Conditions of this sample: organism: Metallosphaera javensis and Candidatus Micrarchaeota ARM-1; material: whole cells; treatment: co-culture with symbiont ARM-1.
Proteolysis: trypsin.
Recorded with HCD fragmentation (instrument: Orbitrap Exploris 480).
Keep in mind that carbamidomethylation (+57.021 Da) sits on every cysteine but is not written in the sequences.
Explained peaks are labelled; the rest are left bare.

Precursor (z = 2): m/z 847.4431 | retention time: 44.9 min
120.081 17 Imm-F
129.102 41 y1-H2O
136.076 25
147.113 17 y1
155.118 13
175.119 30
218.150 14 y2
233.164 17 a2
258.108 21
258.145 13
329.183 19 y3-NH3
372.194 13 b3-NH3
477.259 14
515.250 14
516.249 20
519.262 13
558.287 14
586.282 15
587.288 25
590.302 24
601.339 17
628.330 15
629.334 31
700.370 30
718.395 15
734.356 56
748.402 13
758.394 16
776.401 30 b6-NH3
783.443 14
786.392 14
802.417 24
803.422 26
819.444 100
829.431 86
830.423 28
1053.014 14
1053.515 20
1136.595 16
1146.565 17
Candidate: FLQEFKELSPEQAK 60%
Measured neutral mass: 1692.872 Da